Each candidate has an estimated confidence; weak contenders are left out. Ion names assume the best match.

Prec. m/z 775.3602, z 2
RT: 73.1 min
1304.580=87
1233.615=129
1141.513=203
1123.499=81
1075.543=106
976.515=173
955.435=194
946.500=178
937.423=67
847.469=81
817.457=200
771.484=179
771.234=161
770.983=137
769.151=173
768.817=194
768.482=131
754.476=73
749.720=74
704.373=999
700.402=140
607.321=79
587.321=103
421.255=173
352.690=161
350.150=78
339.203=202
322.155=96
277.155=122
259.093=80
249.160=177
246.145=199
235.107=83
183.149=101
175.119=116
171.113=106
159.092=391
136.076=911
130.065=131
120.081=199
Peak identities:
ion	m/z
y3	246.145
b2	235.107
b9	955.435
b10	1141.513
b11	1304.580
b9-H2O	937.423
b10-H2O	1123.499
Imm-F	120.081
Imm-Y	136.076
Imm-W	159.092
Best candidate: YAGFSQMGLWYIGG
Confidence: 80%
Not ruled out: another sequence or form 20%

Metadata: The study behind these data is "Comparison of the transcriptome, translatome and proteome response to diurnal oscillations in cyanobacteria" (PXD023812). Source organism: Synechocystis sp. PCC 6803 substr. GT-I. Sample details: strain: PCC 6803 substrain GT-I; material: cells; medium: BG-11; setting: turbidostat photobioreactor, artificial day-night light regime, 7% CO2. Digested with trypsin. The peptide ions were fragmented by HCD; the mass spectrometer was Q Exactive HF.